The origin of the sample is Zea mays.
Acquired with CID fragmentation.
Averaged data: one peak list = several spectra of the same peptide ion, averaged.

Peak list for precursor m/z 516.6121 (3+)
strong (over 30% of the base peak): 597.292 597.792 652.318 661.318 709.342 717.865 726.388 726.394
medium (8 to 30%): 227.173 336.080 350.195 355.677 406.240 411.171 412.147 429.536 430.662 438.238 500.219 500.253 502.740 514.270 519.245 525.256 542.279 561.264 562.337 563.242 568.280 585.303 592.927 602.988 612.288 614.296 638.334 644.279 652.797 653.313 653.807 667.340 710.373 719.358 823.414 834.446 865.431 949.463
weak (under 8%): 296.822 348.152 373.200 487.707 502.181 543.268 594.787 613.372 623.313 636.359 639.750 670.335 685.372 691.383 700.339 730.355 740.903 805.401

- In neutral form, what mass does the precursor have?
  1546.814 Da, i.e. (m/z − 1.00728) × 3.

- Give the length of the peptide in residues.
  The peptide is 13 residues long.

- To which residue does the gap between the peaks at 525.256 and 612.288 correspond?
  Here the gap is 87.032, a match for serine (S) with its residue mass of 87.032.

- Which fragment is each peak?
  227.173 b2, 348.152 internal-PSY, 438.238 y8-H2O(2+), 500.219 internal-QYHA, 525.256 y4, 563.242 internal-PSYNT, 585.303 b10-NH3(2+), 597.292 y10(2+), 597.792 y10(2+)+i, 612.288 y5, 638.334 b5-NH3, 652.318 y11-H2O(2+), 652.797 y11-NH3(2+), 661.318 y11(2+), 709.342 y6, 717.865 y12(2+), 726.394 b6, 805.401 y7-NH3

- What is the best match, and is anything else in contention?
  LLQYHALPSYNTK (very strong)

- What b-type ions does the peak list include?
  b2 and b6.

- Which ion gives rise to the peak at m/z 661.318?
  At m/z 661.318 the ion is y11(2+), which denotes the last 11 residues (QYHALPSYNTK), charge 2+.

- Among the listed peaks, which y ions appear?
  y4, y5, y6, y10, y11 and y12.